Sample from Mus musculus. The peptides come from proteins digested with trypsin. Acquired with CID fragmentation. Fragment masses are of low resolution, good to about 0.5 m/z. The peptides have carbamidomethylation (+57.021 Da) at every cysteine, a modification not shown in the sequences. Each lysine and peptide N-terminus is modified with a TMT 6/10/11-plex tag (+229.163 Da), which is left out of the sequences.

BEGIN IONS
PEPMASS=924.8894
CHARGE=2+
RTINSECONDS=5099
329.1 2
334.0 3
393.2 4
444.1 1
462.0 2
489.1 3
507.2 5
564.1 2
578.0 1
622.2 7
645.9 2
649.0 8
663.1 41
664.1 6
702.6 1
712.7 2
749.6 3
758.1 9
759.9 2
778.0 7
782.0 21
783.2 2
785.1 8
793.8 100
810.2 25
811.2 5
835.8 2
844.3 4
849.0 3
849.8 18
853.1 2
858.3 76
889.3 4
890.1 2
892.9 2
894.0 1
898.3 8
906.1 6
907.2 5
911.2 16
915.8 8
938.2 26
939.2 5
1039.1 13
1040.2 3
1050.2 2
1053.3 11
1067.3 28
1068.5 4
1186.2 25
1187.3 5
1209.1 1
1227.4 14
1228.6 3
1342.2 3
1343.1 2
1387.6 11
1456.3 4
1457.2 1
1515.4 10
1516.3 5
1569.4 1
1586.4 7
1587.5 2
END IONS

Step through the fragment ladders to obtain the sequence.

In neutral form, the 2+ precursor at m/z 924.8894 has a mass of 1847.764 Da.

y ladder as read from the C-terminus, with water plus a proton (19.018) as the base:
y? 334.0: +315.0 = a gap that fits E + W (order open)
y? 462.0: +128.0 = Q
y? 622.2: +160.2 = C(+57.02)
y? 782.0: +159.8 = C(+57.02)
y? 911.2: +129.2 = E
y? 1039.1: +127.9 = Q
y? 1186.2: +147.1 = F
y? 1342.2: +156.0 = a gap that fits R, or G + V (order open)
y? 1456.3: +114.1 = N
MH+ exceeds the last y ion by 392.5, corresponding to Y with the terminal +229.16

b ions in order from the N-terminus, measured from a proton (1.007):
b1 393.2: +392.2 = Y with the terminal +229.16
b2 507.2: +114.0 = N
b3 564.1: +56.9 = G
b4 663.1: +99.0 = V
b5 810.2: +147.1 = F
b6 938.2: +128.0 = Q
b7 1067.3: +129.1 = E
b8 1227.4: +160.1 = C(+57.02)
b10 1515.4: +288.0 = a gap that fits C(+57.02) + Q (order open)
b11 1586.4: +71.0 = A
From the last b ion up to MH+ less water: 244.4 = a gap that fits D + E, or F + P, or L/I + M, or M(+15.99) + P (order open)

Result: YNGVFQECCQA<244.4>, incomplete where a mass is shown.

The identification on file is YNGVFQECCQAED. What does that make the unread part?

ED weighs 244.070, for the gap of 244.4.
Calculated mass 1847.766 Da; observed 1847.764 Da.

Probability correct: 0.99
Interpreted peaks: b(4)+ 663.1, b(7)+ 1067.3, b(6)+ 938.2, b(5)+ 810.2, y(9)+ 1186.2, y(6)+ 782.0, y(7)+ 911.2, b(8)+ 1227.4, y(8)+ 1039.1, b(10)+ 1515.4, precursor-H2O++ 915.8, b(11)+ 1586.4, y(5)+ 622.2, b(4)+ 13C 664.1, b(2)+ 507.2, b(6)+ 13C 939.2, b(5)+ 13C 811.2, y(9)+ 13C 1187.3, b(10)+ 13C 1516.3, y(12)+ 1456.3, b(1)+ 393.2, y(11)+ 1342.2, y(8)+ 13C 1040.2, y(3)+ 334.0, b(8)+ 13C 1228.6, b(2)-H2O+ 489.1, b(11)+ 13C 1587.5, y(4)+ 462.0, b(3)+ 564.1, y(6)+ 13C 783.2, y(11)+ 13C 1343.1, y(12)+ 13C 1457.2